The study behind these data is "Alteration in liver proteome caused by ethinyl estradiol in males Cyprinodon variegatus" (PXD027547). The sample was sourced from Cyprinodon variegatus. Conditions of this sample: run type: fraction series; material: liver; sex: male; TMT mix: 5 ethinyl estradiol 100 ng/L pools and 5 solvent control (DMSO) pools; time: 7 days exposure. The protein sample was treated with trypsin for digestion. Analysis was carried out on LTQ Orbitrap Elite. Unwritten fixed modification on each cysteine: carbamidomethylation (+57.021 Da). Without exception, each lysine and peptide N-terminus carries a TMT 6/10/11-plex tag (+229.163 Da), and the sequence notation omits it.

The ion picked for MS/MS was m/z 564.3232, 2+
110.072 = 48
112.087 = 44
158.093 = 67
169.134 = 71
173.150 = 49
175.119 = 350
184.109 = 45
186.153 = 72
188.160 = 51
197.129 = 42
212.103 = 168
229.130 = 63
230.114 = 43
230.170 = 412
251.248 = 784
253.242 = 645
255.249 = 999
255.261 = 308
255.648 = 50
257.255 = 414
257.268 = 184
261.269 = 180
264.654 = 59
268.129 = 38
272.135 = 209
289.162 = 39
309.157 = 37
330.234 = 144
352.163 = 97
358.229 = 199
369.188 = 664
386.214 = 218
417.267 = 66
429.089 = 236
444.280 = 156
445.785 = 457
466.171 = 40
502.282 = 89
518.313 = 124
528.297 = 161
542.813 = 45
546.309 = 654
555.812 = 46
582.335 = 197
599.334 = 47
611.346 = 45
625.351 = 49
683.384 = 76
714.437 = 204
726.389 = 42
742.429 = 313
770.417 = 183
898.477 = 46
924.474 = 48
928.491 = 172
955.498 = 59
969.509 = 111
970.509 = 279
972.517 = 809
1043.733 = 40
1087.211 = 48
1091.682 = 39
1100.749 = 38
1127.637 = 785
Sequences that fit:
#1 QSTPVPNR - 99%
Theoretical neutral mass: 1126.6298 Da
Matched intensity: 42%
Backbone bonds with an ion: 6 of 7
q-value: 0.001
Protein: pyridoxal 5'-phosphate synthase (A0A3Q2E5P9)
Position in protein: 191-198
Precursor neutral mass: 1126.632 Da
Peak annotations:
m/z 175.119: y1 +R
m/z 289.162: y2 +N
m/z 386.214: y3 +P
m/z 582.335: y5 +PV
m/z 683.384: y6 +T
m/z 770.417: y7 +S
m/z 358.229: b1 +Q
m/z 546.309: b3 +ST
m/z 742.429: b5 +PV
m/z 158.093: y1-NH3
m/z 272.135: y2-NH3
m/z 369.188: y3-NH3
m/z 528.297: b3-H2O
m/z 625.351: b4-H2O
m/z 330.234: a1
m/z 417.267: a2
m/z 518.313: a3
m/z 714.437: a5
m/z 555.812: parent-NH3++
m/z 1127.637: parent
m/z 112.087: R-NH3 immonium
m/z 230.170: cleaved tag